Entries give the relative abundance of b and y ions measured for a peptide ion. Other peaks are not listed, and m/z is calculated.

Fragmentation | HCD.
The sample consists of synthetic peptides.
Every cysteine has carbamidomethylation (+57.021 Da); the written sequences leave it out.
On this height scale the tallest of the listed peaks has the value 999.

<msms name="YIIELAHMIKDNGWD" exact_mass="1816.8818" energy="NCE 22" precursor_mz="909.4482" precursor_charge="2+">
<mz_values>277.155 320.124 491.188 519.281 632.365 703.403 714.832 721.379 734.310 771.375 840.461 842.929 847.394 971.502 978.435 1084.586 1115.494 1186.531 1212.681 1299.615 1428.658 1498.772 1541.742</mz_values>
<intensity_values>765 294 159 549 223 268 265 268 733 549 540 574 284 451 373 999 908 585 209 220 267 214 150</intensity_values>
<label>"b2" "y2" "y4" "b4" "b5" "b6" "y12++" "b12++" "y6" "y13++" "b7" "b14++" "y7" "b8" "y8" "b9" "y9" "y10" "b10" "y11" "y12" "b13" "y13"</label>
</msms>

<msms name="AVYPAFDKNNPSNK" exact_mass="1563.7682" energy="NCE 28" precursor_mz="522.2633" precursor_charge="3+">
<mz_values>147.113 171.113 223.124 261.156 334.176 337.167 348.188 401.214 445.241 458.728 532.262 559.283 567.781 616.307 673.326 697.839 747.373 801.421 916.448 1063.517 1134.554 1231.607</mz_values>
<intensity_values>11 165 2 22 40 3 7 4 57 6 75 28 153 999 29 719 20 28 30 41 31 3</intensity_values>
<label>"y1" "b2" "y4++" "y2" "b3" "y6++" "y3" "y7++" "y4" "y8++" "y9++" "y5" "y10++" "y11++" "y6" "y12++" "y13++" "y7" "y8" "y9" "y10" "y11"</label>
</msms>

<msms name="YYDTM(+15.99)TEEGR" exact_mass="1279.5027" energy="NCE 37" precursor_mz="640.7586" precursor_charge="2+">
<mz_values>175.119 232.140 327.134 361.183 369.658 420.182 442.161 490.226 543.209 591.273 738.309 839.356 920.334 954.383 1117.447</mz_values>
<intensity_values>223 747 271 548 13 40 185 454 36 999 302 460 17 821 172</intensity_values>
<label>"y1" "y2" "b2" "y3" "y6++" "y7++" "b3" "y4" "b4" "y5" "y6" "y7" "b7" "y8" "y9"</label>
</msms>

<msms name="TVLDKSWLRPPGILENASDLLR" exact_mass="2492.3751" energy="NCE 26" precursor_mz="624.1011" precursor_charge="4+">
<mz_values>175.119 201.123 258.661 288.203 302.177 314.207 394.717 401.287 429.234 450.922 515.780 516.314 526.312 550.317 557.329 569.326 603.346 607.340 631.019 660.030 674.383 675.880 689.057 697.886 698.372 727.399 732.422 765.094 775.936 788.426 788.964 798.116 830.441 832.478 853.485 910.507 917.469 943.525 946.025 969.034 1030.553 1047.055 1099.626</mz_values>
<intensity_values>46 149 10 54 25 10 52 107 13 9 20 218 28 23 12 48 586 44 142 19 221 155 28 10 16 18 999 354 15 276 612 15 22 10 489 332 101 15 82 28 11 22 37</intensity_values>
<label>"y1" "b2" "y4++" "y2" "y5++" "b3" "y7++" "y3" "b4" "b12+++" "y9++" "y4" "b14+++" "b9++" "b5" "b15+++" "y5" "b16+++" "b17+++" "b18+++" "y6" "b12++" "y18+++" "y13++" "b19+++" "y19+++" "b13++" "y20+++" "y14++" "y7" "b14++" "y21+++" "b7" "y15++" "b15++" "b16++" "y8" "b8" "b17++" "y17++" "y9" "b19++" "b9"</label>
</msms>

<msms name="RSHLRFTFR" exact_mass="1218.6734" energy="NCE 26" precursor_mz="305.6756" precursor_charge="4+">
<mz_values>175.119 191.103 217.466 244.140 266.489 300.172 322.187 325.696 326.187 355.198 363.706 381.199 399.230 420.248 423.235 449.754 488.777 532.293 570.303</mz_values>
<intensity_values>118 77 21 112 20 14 185 43 111 63 194 140 10 999 84 27 52 42 124</intensity_values>
<label>"y1" "b3++" "b5+++" "b2" "b6+++" "b7+++" "y2" "b5++" "y7+++" "y8+++" "y5++" "b3" "b6++" "y6++" "y3" "b7++" "y7++" "y8++" "y4"</label>
</msms>

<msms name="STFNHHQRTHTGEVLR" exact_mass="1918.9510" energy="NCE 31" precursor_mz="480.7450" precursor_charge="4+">
<mz_values>175.119 189.087 288.203 337.695 387.271 399.555 445.241 449.882 490.927 516.314 528.942 534.799 573.336 577.964 598.828 611.647 623.795 667.358 674.383 735.887 767.351 792.909 811.442 912.490</mz_values>
<intensity_values>133 182 72 29 135 21 159 25 319 108 351 84 313 999 262 346 72 526 107 143 33 75 20 30</intensity_values>
<label>"y1" "b2" "y2" "y6++" "y3" "y10+++" "y11+++" "b11+++" "y12+++" "y4" "y13+++" "y9++" "y5" "y14+++" "y10++" "y15+++" "b10++" "y11++" "y6" "y12++" "b13++" "y13++" "y7" "y8"</label>
</msms>

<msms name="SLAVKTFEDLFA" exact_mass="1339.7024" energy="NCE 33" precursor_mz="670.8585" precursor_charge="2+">
<mz_values>201.123 237.123 272.160 350.207 371.229 496.258 499.324 600.372 747.440 876.483 970.488 991.509 1069.556 1104.594 1140.594</mz_values>
<intensity_values>444 999 358 13 132 66 53 79 37 112 53 808 39 484 64</intensity_values>
<label>"b2" "y2" "b3" "y3" "b4" "b9++" "b5" "b6" "b7" "b8" "y8" "b9" "y9" "b10" "y10"</label>
</msms>

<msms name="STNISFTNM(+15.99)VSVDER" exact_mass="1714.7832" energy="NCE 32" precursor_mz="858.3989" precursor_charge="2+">
<mz_values>175.119 189.087 303.130 304.162 416.214 419.188 503.246 518.257 605.289 607.280 704.357 851.393 965.436 1066.483 1213.552 1300.584 1413.668</mz_values>
<intensity_values>267 143 665 867 269 268 59 140 634 43 252 131 359 659 482 999 43</intensity_values>
<label>"y1" "b2" "b3" "y2" "b4" "y3" "b5" "y4" "y5" "y10++" "y6" "y7" "y8" "y9" "y10" "y11" "y12"</label>
</msms>

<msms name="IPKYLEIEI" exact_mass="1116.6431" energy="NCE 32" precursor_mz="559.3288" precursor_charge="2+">
<mz_values>132.102 211.144 261.145 339.239 372.718 502.302 502.787 615.386 744.429 857.513 907.513 986.556 1004.566</mz_values>
<intensity_values>646 92 57 84 43 144 49 69 999 412 61 297 234</intensity_values>
<label>"y1" "b2" "y2" "b3" "b6++" "b4" "y8++" "b5" "b6" "b7" "y7" "b8" "y8"</label>
</msms>

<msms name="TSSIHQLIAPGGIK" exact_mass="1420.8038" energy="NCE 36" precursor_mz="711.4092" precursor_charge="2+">
<mz_values>147.113 189.087 260.197 276.119 317.218 374.240 471.293 517.311 526.262 542.330 654.321 655.414 767.405 880.489 896.556 951.526 1033.615</mz_values>
<intensity_values>287 37 72 94 73 117 999 146 191 432 250 166 200 143 178 118 42</intensity_values>
<label>"y1" "b2" "y2" "b3" "y3" "y4" "y5" "y10++" "b5" "y6" "b6" "y7" "b7" "b8" "y9" "b9" "y10"</label>
</msms>

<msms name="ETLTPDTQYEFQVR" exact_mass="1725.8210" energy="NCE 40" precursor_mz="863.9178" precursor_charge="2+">
<mz_values>175.119 231.098 274.187 344.182 402.246 445.229 549.314 641.807 678.357 841.420 969.479 1070.526 1185.553 1282.606 1383.654 1496.738</mz_values>
<intensity_values>506 484 149 67 175 40 527 17 278 457 196 733 286 999 78 21</intensity_values>
<label>"y1" "b2" "y2" "b3" "y3" "b4" "y4" "y10++" "y5" "y6" "y7" "y8" "y9" "y10" "y11" "y12"</label>
</msms>

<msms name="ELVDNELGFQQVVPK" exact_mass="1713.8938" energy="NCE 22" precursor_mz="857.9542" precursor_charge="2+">
<mz_values>147.113 243.134 244.166 342.202 343.234 442.302 457.229 570.361 571.272 698.420 700.315 736.891 813.399 845.488 870.420 902.509 1015.594 1017.489 1144.636 1258.679 1273.606 1372.674 1373.706 1471.743 1472.774</mz_values>
<intensity_values>59 179 999 62 279 36 41 56 43 79 96 41 89 76 17 338 159 24 49 40 20 66 153 117 131</intensity_values>
<label>"y1" "b2" "y2" "b3" "y3" "y4" "b4" "y5" "b5" "y6" "b6" "y13++" "b7" "y7" "b8" "y8" "y9" "b9" "y10" "y11" "b11" "b12" "y12" "b13" "y13"</label>
</msms>